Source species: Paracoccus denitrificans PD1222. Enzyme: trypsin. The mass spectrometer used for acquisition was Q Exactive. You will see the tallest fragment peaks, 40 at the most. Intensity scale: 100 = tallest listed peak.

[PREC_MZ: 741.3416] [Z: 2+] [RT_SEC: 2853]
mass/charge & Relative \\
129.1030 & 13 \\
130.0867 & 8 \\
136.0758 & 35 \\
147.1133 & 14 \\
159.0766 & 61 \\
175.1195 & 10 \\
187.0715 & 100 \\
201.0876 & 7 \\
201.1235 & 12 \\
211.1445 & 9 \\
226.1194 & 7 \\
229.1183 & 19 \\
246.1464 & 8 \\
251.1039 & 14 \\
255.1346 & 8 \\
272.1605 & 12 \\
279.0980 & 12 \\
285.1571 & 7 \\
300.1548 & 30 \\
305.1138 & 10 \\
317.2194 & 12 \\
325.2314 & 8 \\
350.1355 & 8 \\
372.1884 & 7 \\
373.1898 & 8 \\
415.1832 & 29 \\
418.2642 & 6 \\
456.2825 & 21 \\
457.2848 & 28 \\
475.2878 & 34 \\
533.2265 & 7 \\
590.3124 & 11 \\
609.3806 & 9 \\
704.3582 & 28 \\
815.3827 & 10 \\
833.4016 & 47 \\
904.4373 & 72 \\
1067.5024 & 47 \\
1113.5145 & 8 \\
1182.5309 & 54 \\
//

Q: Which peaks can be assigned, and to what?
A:
129.1030,y1-H2O
130.0867,y1-NH3
136.0758,immonium Y
147.1133,y1
159.0766,a2
187.0715,b2
201.0876,internal-AE
201.1235,internal-LD-CO
229.1183,internal-LD
251.1039,internal-DY-CO
272.1605,a3
279.0980,internal-DY
300.1548,b3
317.2194,y3
350.1355,internal-DYA
415.1832,b4
418.2642,y4
475.2878,y5
590.3124,y6
704.3582,y7
815.3827,y8-H2O
833.4016,y8
904.4373,y9
1067.5024,y10
1182.5309,y11

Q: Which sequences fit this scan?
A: DALDYAENDGTGLK, 0.99

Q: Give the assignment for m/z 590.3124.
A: You are looking at y6 at m/z 590.3124, which corresponds to the last 6 residues (DGTGLK), charge 1+.